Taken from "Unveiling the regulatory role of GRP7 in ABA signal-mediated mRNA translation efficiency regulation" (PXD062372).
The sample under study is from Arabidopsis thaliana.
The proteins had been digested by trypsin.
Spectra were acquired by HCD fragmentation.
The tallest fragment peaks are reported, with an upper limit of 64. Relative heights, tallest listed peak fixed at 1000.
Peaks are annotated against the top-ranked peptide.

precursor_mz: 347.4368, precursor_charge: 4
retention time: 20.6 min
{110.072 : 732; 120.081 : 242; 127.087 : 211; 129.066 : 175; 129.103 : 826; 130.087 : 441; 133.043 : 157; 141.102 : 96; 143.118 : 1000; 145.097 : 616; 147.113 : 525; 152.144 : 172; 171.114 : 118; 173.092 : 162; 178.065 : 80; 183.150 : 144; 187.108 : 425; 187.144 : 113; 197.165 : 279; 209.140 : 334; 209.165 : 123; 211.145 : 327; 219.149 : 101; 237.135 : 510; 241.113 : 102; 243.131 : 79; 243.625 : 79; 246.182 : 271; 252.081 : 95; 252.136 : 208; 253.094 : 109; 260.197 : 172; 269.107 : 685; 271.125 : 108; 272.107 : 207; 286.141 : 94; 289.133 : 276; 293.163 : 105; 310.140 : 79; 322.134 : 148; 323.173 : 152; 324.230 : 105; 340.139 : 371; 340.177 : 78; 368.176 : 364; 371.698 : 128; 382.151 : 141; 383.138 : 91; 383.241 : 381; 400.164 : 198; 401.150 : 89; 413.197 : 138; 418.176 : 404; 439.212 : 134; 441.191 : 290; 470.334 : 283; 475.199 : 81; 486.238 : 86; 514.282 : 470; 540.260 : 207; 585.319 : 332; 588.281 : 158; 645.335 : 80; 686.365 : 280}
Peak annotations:
147.113  y1
246.182  y2
383.241  y3
514.282  y4
585.319  y5
293.163  y5^2
686.365  y6
289.133  b2
418.176  b3
588.281  b5
129.103  y1-H2O
130.087  y1-NH3
271.125  b2-H2O
272.107  b2-NH3
400.164  b3-H2O
401.150  b3-NH3
133.043  a1
368.176  internal MHV
439.212  internal AMHV
441.191  internal TAMH
110.072  imm(H)
Peptide call: C[Carbamidomethyl]KELGITAMHVK, probability 0.99
Molecular formula: C59H103N17O17S2; Monoisotopic mass: 1385.7159 Da; Intensity explained: 43%; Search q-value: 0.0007